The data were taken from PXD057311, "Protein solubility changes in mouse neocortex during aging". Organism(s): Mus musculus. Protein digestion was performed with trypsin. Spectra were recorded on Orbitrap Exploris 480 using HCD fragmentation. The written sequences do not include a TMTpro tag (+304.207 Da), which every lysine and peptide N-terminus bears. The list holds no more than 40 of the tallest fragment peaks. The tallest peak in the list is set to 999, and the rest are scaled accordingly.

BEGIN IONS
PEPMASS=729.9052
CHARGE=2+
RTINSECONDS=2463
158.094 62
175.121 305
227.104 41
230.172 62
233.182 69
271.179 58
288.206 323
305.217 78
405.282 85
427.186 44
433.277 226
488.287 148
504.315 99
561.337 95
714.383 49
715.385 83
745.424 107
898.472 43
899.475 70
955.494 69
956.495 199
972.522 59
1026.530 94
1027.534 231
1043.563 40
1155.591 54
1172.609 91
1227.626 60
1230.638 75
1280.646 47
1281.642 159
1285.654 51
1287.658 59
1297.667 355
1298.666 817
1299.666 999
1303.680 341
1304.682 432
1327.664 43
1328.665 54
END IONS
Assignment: QAGPSPEAELR
Confidence: 0.99
Modified residues: only the fixed ones
Elemental formula: C56[13C]7H104N16[15N]2O21
Calculated mass: 1457.7799 Da
Error: +10.9 ppm
Backbone bonds with an ion: 7 of 10
Observed mass: 1457.796 Da
Ions assigned: 175.121 -> y1, 288.206 -> y2, 488.287 -> y4, 714.383 -> y6, 898.472 -> y8, 955.494 -> y9, 1026.530 -> y10, 433.277 -> b1, 504.315 -> b2, 561.337 -> b3, 745.424 -> b5, 158.094 -> y1-NH3, 271.179 -> y2-NH3, 405.282 -> a1, 427.186 -> int(PEAE), 305.217 -> intact tag